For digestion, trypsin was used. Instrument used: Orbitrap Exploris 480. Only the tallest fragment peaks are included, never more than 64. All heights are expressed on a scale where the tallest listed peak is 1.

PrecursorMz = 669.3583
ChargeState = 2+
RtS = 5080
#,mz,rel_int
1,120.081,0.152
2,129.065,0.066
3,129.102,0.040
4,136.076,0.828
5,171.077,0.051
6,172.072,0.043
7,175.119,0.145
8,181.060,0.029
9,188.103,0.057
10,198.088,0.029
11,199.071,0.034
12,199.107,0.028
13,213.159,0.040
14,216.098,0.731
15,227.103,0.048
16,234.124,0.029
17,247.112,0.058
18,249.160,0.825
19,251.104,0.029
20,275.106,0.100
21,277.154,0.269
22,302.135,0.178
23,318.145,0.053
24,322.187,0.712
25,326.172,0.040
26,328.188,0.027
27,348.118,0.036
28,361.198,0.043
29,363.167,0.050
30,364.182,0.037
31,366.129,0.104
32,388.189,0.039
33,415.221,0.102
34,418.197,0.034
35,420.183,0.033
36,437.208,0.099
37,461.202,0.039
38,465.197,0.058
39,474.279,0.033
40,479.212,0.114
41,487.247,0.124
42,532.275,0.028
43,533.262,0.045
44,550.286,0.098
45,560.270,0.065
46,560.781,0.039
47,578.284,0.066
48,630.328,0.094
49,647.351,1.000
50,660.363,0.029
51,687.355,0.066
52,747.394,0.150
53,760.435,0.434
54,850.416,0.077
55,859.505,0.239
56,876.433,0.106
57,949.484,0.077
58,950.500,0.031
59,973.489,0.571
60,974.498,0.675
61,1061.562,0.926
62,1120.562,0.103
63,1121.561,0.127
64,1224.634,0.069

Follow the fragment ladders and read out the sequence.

With a charge of 2+, the precursor at m/z 669.3583 amounts to 1336.702 Da as a neutral molecule.

Reading from the C-terminal end, the y series starts at water plus a proton (19.018):
y1 175.119: +156.101 = R
y2 322.187: +147.068 = F
y(n) 647.351: +325.164 = residues not identified by this step
y(n) 760.435: +113.084 = L/I
y(n) 859.505: +99.070 = V
y(n) 1061.562: +202.057 = a gap, perhaps D + S
y(n) 1224.634: +163.072 = Y
Remaining mass between the last y ion and MH+: 113.08 = L/I

b-ion series, N-terminus onward, starting at 1.007 (a proton):
b2 277.154: +276.147 = a gap, perhaps L/I + Y
b3 364.182: +87.028 = S
b4 479.212: +115.030 = D
b5 578.284: +99.072 = V

From these steps alone: LYSDVL(325.164 Da)FR. L is written for L/I.

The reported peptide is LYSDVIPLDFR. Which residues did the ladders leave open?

Gap 325.164 -> PLD (325.164)
Peptide mass: 1336.703 Da (calculated).

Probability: 99%
Fragment assignments: 120.081 immonium F; 136.076 immonium Y; 175.119 y1; 213.159 int. VI; 249.160 a2; 251.104 int. YS; 277.154 b2; 302.135 int. SDV; 322.187 y2; 326.172 int. PLD; 328.188 int. DVI; 348.118 int. YSD-H2O; 364.182 b3; 366.129 int. YSD; 415.221 int. SDVI; 420.183 y3-NH3; 461.202 b4-H2O; 465.197 int. YSDV; 479.212 b4; 550.286 a5; 560.270 b5-H2O; 578.284 b5; 630.328 y5-NH3; 647.351 y5; 760.435 y6; 859.505 y7; 1061.562 y9; 1224.634 y10
Likely also present: TNFPESWLWR/2 at m/z 668.33, with 216.098 b2; 361.198 y2; 363.167 b3; 474.279 y3; 660.363 y4; 747.394 y5; 876.433 y6; 973.489 y7; 1120.562 y8